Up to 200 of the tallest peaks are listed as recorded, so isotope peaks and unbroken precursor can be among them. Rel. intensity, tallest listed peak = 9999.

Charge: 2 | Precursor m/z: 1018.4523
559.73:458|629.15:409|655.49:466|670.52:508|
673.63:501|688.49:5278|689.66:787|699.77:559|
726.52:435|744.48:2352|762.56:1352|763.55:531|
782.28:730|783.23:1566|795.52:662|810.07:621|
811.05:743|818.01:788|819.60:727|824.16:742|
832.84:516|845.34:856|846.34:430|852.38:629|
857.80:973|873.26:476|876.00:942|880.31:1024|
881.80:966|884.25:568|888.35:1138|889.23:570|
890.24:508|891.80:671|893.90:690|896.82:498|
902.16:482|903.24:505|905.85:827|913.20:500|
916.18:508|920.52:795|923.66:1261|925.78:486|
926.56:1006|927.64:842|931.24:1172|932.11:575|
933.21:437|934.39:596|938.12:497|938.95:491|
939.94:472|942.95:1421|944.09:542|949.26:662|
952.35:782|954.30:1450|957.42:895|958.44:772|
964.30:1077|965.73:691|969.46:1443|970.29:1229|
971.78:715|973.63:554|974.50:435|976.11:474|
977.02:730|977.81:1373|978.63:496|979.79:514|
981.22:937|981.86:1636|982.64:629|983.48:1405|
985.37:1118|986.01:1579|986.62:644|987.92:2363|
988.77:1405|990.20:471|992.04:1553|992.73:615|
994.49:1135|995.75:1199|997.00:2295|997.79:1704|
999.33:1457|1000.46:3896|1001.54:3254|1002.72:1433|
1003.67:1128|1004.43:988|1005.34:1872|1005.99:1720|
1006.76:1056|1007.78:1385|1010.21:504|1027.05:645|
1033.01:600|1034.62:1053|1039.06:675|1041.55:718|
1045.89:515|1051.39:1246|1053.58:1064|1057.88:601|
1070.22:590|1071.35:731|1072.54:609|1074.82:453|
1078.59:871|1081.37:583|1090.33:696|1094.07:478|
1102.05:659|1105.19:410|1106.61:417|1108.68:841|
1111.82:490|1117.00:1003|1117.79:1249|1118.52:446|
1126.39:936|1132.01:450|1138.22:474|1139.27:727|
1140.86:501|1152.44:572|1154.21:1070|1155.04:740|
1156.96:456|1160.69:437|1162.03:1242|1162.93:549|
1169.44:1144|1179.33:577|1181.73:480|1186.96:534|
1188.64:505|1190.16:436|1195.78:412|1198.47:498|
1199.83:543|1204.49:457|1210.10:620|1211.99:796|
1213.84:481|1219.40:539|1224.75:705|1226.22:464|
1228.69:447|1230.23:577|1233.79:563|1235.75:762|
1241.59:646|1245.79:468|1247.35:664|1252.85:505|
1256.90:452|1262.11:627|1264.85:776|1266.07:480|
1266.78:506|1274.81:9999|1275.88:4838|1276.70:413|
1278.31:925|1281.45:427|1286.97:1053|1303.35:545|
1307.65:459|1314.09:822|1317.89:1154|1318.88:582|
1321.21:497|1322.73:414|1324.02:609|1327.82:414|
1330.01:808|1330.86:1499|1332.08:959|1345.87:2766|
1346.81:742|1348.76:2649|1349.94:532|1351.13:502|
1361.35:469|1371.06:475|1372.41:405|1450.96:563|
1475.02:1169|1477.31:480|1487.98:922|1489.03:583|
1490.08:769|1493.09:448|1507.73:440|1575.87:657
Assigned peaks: 688.49 -> y6 | 819.60 -> y7 | 920.52 -> y8 | 1274.81 -> y11 | 1345.87 -> y12 | 1575.87 -> y14 | 762.56 -> b7 | 1348.76 -> b12 | 670.52 -> y6-H2O | 1327.82 -> y12-H2O | 744.48 -> b7-H2O | 1330.86 -> b12-H2O | 689.66 -> y6 13C | 763.55 -> b7 13C | 1275.88 -> y11 13C | 1346.81 -> y12 13C | 1349.94 -> b12 13C
Ranked matches:
#1 SMLETEAPQETMPDTEAR (confidence 0.90)
Modified residues: none; Calculated mass: 2034.8874 Da; Precursor mass error: +1.3 ppm; Share of listed intensity explained: 20%; Observed mass: 2034.890 Da; Residues the ladder does not order: S1-E4, T5-E6, P8-E10, P13-R18

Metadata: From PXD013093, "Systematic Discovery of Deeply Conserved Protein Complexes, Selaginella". Taxonomy: Selaginella moellendorffii. Conditions of this sample: run type: fraction series; material: green tissue; extract: native protein extract, size exclusion chromatography; fraction: SEC fraction 20. Protease for the digest: trypsin. Tandem mass spectra were obtained on Orbitrap Fusion Lumos. Fragment m/z values are accurate only to about 0.5.